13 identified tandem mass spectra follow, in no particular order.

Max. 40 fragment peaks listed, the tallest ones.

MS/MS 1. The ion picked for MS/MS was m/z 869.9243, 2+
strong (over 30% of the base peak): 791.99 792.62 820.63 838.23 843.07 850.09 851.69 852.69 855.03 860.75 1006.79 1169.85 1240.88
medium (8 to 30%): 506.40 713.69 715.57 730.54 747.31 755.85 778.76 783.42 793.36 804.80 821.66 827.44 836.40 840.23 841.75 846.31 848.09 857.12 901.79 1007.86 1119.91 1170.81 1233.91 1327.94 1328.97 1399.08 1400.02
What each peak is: {"506.40": "y5", "820.63": "y8", "1006.79": "y9", "1169.85": "y10", "1240.88": "y11", "1327.94": "y12", "791.99": "y15(2+)", "1233.91": "b12", "715.57": "b8-18", "860.75": "precursor-18(2+)", "821.66": "y8 13C", "1007.86": "y9 13C", "1170.81": "y10 13C", "1328.97": "y12 13C"}
Suggested sequence: VGPSASAYWNTVSTNGK (0.99)

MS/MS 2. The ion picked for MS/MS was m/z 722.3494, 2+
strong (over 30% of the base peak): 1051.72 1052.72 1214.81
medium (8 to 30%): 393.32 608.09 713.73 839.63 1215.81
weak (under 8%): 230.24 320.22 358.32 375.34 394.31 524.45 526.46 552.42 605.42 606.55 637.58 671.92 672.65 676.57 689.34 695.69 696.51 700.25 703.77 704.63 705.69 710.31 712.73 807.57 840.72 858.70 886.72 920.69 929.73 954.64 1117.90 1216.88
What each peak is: {"524.45": "y3", "637.58": "y4", "839.63": "y6", "954.64": "y7", "1051.72": "y8", "526.46": "y8(2+)", "1214.81": "y9", "608.09": "y9(2+)", "230.24": "b2", "393.32": "b3", "605.42": "b5", "807.57": "b7", "920.69": "b8", "375.34": "b3-18", "713.73": "precursor-18(2+)", "394.31": "b3 13C", "840.72": "y6 13C", "1052.72": "y8 13C", "1215.81": "y9 13C"}
Suggested sequence: TKYPDSDIYWR (0.99)
Organism: Selaginella moellendorffii

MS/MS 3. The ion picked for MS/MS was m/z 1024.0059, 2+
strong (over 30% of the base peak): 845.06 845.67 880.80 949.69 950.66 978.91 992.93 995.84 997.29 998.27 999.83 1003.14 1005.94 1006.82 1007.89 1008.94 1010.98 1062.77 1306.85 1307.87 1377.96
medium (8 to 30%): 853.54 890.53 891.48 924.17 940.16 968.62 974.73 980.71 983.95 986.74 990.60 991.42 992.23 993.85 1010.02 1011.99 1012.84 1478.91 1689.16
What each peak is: {"949.69": "y9", "1062.77": "y10", "1306.85": "y12", "1377.96": "y13", "1478.91": "y14", "1689.16": "y16", "845.06": "y16(2+)", "880.80": "y17(2+)", "924.17": "y18(2+)", "980.71": "y19(2+)", "950.66": "y9 13C", "1307.87": "y12 13C"}
Suggested sequence: SLSAPLTADEIDAM[+15.9949]EAAAVR (0.90)
Organism: Selaginella moellendorffii

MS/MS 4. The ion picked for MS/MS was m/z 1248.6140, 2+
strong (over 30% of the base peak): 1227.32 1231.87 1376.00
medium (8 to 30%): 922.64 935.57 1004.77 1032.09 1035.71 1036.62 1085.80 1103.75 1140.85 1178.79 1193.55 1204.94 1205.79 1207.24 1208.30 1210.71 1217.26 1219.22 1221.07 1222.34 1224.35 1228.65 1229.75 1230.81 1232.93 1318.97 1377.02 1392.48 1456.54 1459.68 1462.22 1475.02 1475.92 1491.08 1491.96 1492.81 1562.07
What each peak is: {"922.64": "y8", "1035.71": "y9", "1231.87": "y11", "1318.97": "y12", "1376.00": "y13", "1475.02": "y14", "1562.07": "y15", "935.57": "b8", "1178.79": "b11", "1004.77": "b9-18", "1103.75": "b10-18", "1036.62": "y9 13C", "1232.93": "y11 13C", "1377.02": "y13 13C", "1475.92": "y14 13C"}
Suggested sequence: VVIDYDTESVGSPVLTM[+15.9949]EEAVAR (0.90)

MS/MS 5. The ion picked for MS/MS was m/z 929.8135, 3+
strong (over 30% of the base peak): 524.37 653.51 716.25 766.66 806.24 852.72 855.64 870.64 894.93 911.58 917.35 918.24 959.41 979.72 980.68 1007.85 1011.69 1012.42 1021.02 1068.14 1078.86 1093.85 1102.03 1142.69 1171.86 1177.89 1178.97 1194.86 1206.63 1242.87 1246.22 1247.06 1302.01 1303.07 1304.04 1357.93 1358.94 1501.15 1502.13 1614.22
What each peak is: {"524.37": "y4", "653.51": "y5", "766.66": "y6", "1007.85": "y8", "1078.86": "y9", "1177.89": "y10", "716.25": "y13(2+)", "870.64": "b8", "1171.86": "b11", "1242.87": "b12", "1357.93": "b13", "806.24": "b16(2+)", "855.64": "b17(2+)", "1011.69": "b20(2+)", "1068.14": "b21(2+)", "1178.97": "y10 13C", "1358.94": "b13 13C"}
Suggested sequence: QLDDLGDISTLADPGVVAQLIEFTEK (0.90)
Organism: Selaginella moellendorffii

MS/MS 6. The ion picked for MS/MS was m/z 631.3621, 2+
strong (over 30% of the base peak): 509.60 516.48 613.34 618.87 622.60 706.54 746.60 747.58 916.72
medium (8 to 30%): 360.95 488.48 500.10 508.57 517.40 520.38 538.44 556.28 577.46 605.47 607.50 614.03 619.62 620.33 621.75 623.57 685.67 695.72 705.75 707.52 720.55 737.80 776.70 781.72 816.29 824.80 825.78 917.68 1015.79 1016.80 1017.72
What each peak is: {"746.60": "y8", "916.72": "y10", "1015.79": "y11", "508.57": "y11(2+)", "516.48": "b5", "488.48": "a5", "622.60": "precursor-18(2+)", "517.40": "b5 13C", "747.58": "y8 13C", "917.68": "y10 13C", "1016.80": "y11 13C"}
Suggested sequence: VFVGLPTTGGVSK (0.90)

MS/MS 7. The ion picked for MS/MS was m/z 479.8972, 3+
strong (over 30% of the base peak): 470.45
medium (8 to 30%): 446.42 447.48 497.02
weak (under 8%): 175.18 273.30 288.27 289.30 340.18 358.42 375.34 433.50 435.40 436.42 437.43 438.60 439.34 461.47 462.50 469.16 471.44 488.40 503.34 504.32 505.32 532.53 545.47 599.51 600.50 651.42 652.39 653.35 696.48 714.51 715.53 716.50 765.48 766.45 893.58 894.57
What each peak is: {"175.18": "y1", "375.34": "y3", "446.42": "y4", "545.47": "y5", "273.30": "y5(2+)", "893.58": "b7", "497.02": "b8(2+)", "532.53": "b9(2+)", "894.57": "b7 13C"}
Suggested sequence: SHYYDNLVAAER (0.90)

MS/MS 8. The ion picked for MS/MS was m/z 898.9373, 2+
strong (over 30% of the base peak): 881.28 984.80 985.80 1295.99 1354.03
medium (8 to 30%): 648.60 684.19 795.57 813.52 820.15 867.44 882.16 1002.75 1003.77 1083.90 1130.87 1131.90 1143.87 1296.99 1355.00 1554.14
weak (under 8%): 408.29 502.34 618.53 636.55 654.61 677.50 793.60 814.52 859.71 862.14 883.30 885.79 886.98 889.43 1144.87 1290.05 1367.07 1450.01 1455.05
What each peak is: {"984.80": "y9", "1083.90": "y10", "1295.99": "y12", "648.60": "y12(2+)", "1367.07": "y13", "684.19": "y13(2+)", "502.34": "b5", "813.52": "b8", "795.57": "b8-18", "814.52": "b8 13C", "985.80": "y9 13C", "1296.99": "y12 13C"}
Suggested sequence: EDGEAPDVPLDNAVLSR (0.90)

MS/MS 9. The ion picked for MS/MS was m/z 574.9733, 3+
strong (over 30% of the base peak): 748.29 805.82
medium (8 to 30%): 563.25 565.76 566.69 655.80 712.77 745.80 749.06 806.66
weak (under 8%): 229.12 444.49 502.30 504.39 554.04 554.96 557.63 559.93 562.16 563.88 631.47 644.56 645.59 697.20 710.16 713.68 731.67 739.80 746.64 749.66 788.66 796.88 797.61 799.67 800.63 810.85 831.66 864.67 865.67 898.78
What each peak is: {"563.25": "y9(2+)", "655.80": "y11(2+)", "712.77": "y12(2+)", "748.29": "y13(2+)", "805.82": "y14(2+)", "229.12": "b2"}
Suggested sequence: IDANGQILYFSEKPK (0.95)

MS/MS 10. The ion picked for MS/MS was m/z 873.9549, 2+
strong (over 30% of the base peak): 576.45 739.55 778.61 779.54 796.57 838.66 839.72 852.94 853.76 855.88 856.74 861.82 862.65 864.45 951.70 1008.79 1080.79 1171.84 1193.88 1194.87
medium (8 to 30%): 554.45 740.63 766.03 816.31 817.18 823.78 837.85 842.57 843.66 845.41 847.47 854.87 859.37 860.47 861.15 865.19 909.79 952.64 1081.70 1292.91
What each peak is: {"576.45": "y6", "739.55": "y7", "838.66": "y8", "951.70": "y9", "1080.79": "y10", "1193.88": "y11", "1292.91": "y12", "823.78": "y15(2+)", "554.45": "b5", "796.57": "b7", "909.79": "b8", "1008.79": "b9", "1171.84": "b10", "778.61": "b7-18", "865.19": "precursor-18(2+)", "740.63": "y7 13C", "839.72": "y8 13C", "952.64": "y9 13C", "1081.70": "y10 13C", "1194.87": "y11 13C"}
Suggested sequence: TPQQVLEIVYGTGDAR (0.99)
Organism: Selaginella moellendorffii

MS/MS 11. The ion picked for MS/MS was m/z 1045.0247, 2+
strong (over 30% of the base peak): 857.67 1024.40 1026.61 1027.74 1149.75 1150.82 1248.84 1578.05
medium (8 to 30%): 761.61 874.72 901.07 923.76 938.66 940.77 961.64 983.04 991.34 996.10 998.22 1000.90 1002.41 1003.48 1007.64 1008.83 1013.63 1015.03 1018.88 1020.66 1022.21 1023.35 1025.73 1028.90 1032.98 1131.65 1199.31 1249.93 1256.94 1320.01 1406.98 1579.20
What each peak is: {"761.61": "y6", "874.72": "y7", "961.64": "y8", "1149.75": "y10", "1248.84": "y11", "1320.01": "y12", "1406.98": "y13", "1578.05": "y15", "938.66": "y18(2+)", "940.77": "b10", "857.67": "y7-17", "923.76": "b10-17", "1150.82": "y10 13C", "1249.93": "y11 13C", "1579.20": "y15 13C"}
Suggested sequence: VNANIGNSAVTSSIEEEVQK (0.90)

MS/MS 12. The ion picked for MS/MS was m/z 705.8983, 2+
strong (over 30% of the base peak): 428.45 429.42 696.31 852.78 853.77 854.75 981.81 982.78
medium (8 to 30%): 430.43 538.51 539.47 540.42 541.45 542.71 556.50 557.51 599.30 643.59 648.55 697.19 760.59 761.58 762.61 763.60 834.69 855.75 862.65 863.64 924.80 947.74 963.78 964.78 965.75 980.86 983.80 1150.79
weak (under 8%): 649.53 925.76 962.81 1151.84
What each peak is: {"834.69": "y8", "947.74": "y9", "962.81": "a10", "648.55": "y6 or b6", "763.60": "y7 or b7"}
Suggested sequence: VNLHIADGVAFVR (0.90)

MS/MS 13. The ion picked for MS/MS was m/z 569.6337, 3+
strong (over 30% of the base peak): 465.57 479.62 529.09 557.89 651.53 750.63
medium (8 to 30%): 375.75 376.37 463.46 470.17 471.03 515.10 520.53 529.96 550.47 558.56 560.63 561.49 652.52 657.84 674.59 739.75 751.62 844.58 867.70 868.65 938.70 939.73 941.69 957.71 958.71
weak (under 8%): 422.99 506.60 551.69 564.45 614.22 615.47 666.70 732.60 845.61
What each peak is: {"376.37": "y4", "463.46": "y5", "564.45": "y6", "651.53": "y7", "750.63": "y8", "375.75": "y8(2+)", "844.58": "b8", "422.99": "b8(2+)", "957.71": "b9", "479.62": "b9(2+)", "529.09": "b10(2+)", "666.70": "b13(2+)", "732.60": "y8-18", "674.59": "y14-18(2+)", "614.22": "b12-18(2+)", "652.52": "y7 13C", "751.62": "y8 13C", "958.71": "b9 13C"}
Suggested sequence: GFHALGFNIVSTSGTAK (0.90)

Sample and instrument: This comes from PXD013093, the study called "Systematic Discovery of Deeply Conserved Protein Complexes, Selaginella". Sample origin: Selaginella moellendorffii. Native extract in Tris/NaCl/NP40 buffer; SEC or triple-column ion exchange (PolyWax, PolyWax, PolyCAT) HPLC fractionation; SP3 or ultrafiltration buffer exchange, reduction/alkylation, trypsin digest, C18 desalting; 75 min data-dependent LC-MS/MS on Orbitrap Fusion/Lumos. Protease used: trypsin. MS instrument: Orbitrap Fusion Lumos. Fragment m/z values are accurate only to about 0.5.